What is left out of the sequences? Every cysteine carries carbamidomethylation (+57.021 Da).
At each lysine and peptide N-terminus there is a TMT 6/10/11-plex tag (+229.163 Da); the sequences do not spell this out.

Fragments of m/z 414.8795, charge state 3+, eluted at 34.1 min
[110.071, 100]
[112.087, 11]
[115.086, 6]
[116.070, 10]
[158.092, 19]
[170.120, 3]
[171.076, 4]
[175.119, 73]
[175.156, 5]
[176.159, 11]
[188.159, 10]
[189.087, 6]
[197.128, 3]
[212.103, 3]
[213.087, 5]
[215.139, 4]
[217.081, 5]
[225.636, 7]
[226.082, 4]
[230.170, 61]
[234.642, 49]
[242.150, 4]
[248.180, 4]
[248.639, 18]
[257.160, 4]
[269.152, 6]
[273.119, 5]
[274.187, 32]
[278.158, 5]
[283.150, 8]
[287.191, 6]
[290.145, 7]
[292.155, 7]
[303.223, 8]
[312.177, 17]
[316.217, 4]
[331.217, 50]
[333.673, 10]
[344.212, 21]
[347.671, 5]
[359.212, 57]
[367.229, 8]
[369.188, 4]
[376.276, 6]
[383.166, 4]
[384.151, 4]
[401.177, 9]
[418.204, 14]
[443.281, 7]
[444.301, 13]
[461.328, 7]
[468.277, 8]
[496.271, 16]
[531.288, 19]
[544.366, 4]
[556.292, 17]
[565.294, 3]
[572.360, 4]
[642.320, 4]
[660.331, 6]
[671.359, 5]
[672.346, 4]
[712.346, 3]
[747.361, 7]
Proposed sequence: EHSELQDR - secure
Modified residues: only the fixed ones
Molecular formula: C48[13C]4H84N15[15N]O19
Monoisotopic mass: 1241.6203 Da
Explained intensity: 62%
Backbone bonds with an ion: 7 of 7
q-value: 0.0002
Protein: B-cell receptor-associated protein 29 (BCAP29, Q9UHQ4)
Position in protein: 225-232
Taxon: Homo sapiens
Precursor neutral mass: 1241.617 Da
Order not fixed by the main ion series: none
Matched peaks:
y1 175.12
y2 290.15
y3 418.20
y4 531.29
y5 660.33
y6 747.36
b1 359.21
b2 496.27
b2 2+ 248.64
b3 2+ 292.16
b4 712.35
y1-NH3 158.09
y2-NH3 273.12
y3-NH3 401.18
y5-H2O 642.32
b3-H2O 565.29
b3-H2O 2+ 283.15
b4-H2O 2+ 347.67
a1 331.22
a2 468.28
internal SE-CO 189.09
internal SE 217.08
internal LQ 242.15
imm H 110.07
imm R-NH3 112.09
intact tag 230.17

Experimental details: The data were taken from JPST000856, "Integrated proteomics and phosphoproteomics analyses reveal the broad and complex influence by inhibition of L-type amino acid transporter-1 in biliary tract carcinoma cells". The sample was prepared from Homo sapiens. The sample: strain: KKU-213; material: biliary tract cancer cells; extract: whole proteome. Digestion: trypsin. Acquisition instrument: Q Exactive.